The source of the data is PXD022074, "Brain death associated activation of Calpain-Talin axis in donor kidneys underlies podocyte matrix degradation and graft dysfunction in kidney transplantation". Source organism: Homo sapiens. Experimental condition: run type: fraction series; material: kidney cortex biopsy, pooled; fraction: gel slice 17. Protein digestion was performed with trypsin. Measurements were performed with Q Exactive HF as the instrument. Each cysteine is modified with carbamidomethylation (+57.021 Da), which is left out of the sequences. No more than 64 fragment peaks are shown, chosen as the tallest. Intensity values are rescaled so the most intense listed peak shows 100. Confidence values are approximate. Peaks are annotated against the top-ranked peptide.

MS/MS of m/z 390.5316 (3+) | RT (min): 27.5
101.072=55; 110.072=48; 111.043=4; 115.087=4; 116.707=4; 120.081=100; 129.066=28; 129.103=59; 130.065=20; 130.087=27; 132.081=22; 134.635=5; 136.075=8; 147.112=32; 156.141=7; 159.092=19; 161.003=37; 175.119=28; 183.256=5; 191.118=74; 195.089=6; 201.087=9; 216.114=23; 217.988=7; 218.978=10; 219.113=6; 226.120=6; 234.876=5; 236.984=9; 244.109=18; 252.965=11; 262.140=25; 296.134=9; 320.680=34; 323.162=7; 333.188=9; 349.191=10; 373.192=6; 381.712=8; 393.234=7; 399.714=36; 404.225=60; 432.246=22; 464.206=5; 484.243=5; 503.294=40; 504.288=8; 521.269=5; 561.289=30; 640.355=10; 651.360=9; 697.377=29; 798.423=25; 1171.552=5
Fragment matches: 175.119 = y1 +R, 333.188 = y3 +GT, 404.225 = y4 +A, 503.294 = y5 +V, 640.355 = y6 +H, 320.680 = y6²⁺, 697.377 = y7 +G, 349.191 = y7²⁺, 798.423 = y8 +T, 399.714 = y8²⁺, 521.269 = y10²⁺ +GW, 129.066 = b2 +GA, 484.243 = y9-NH3²⁺, 101.072 = a2, 195.089 = GH internal, 216.114 = GW-CO internal, 244.109 = GW internal, 296.134 = TGH internal, 110.072 = imm. H, 159.092 = imm. W
Peptide call: GAGWTGHVAGTR
Posterior probability: 99%
Chemical formula: C50H76N18O15 | Monoisotopic mass: 1168.5738 Da | Bond coverage: 8 of 11 | Protein: Nicotinate-nucleotide pyrophosphorylase [carboxylating] (QPRT, Q15274) | Position in protein: 127-138 | Protein's organism: Homo sapiens | Neutral mass: 1168.573 Da | Order not shown by the fragments: G1-A2, G3-W4, G10-T11